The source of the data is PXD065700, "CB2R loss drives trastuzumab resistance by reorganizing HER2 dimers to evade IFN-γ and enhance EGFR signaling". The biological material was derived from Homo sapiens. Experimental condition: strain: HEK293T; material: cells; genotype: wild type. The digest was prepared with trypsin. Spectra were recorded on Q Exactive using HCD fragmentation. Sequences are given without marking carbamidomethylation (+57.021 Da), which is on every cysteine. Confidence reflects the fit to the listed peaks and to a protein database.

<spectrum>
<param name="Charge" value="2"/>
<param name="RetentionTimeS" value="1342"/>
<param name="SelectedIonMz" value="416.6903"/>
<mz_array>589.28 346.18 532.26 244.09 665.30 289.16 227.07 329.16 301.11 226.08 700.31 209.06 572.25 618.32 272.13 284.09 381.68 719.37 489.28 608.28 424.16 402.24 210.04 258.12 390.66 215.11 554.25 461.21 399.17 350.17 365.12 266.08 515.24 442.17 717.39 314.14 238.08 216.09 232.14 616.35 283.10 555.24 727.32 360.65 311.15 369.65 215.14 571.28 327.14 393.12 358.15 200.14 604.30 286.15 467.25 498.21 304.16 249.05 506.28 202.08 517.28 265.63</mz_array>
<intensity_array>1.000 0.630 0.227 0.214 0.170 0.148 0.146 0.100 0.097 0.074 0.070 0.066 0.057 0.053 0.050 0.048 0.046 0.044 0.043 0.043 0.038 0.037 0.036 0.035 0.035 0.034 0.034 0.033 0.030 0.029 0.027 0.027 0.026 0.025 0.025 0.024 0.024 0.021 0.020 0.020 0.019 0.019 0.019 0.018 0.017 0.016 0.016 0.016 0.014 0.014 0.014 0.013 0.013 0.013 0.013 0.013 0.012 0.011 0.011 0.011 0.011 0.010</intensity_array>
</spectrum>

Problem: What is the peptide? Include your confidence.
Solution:
1. DQGWGGGR (very strong, 99%)

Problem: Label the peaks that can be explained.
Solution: y2-NH3 215.11 | a2 216.09 | b2-H2O 226.08 | b2-NH3 227.07 | y2 232.14 | b2 244.09 | y5-NH3^2+ 258.12 | y3-NH3 272.13 | b3-H2O 283.10 | b3-NH3 284.09 | y3 289.16 | b3 301.11 | y4-NH3 329.16 | y4 346.18 | y5-NH3 515.24 | y5 532.26 | y6-NH3 572.25 | y6 589.28 | y7-NH3 700.31